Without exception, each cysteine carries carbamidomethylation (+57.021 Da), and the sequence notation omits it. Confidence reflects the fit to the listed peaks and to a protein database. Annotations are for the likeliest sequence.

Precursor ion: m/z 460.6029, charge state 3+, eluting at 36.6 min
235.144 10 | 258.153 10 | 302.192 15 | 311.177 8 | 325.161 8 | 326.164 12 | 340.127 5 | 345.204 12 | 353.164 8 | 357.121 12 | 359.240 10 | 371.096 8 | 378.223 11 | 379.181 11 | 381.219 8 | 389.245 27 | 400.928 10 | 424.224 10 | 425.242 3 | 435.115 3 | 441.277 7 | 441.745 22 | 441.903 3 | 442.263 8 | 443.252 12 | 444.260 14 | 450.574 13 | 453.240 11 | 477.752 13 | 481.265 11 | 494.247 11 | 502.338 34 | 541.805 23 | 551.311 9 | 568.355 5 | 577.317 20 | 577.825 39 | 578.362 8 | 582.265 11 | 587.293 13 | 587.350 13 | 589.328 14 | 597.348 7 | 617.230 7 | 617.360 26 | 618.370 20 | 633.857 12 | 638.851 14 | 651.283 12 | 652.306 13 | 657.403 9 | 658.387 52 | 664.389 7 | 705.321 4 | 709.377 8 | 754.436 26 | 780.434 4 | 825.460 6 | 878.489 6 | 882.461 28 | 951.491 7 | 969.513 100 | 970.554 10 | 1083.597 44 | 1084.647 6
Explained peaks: 969.513 y9; 502.338 y4; 389.245 y3; 617.360 y5; 541.805 y10^2; 441.745 y8^2; 577.317 y11^2; 633.857 y12^2; 443.252 internal DLLT; 258.153 y2-H2O; 951.491 y9-H2O; 825.460 y7; 878.489 b9
Candidate peptides:
1) LIALSGAHDLLTR [0.99]
Formula: C61H106N18O18; Calculated monoisotopic mass: 1378.7932 Da; Precursor error: -4.6 ppm; Bond coverage: 9 of 12; From protein: histidine kinase (CCNA_03003, A0A0H3CB64); Position in protein: 403-415; Organism: Caulobacter vibrioides; Measured neutral mass: 1378.787 Da

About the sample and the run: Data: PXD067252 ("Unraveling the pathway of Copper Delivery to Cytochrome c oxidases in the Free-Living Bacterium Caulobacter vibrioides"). Origin (species): Caulobacter vibrioides NA1000. Conditions of this sample: strain: NA1000; material: whole cells. enzyme=trypsin. Mass spectrometer used: timsTOF Pro.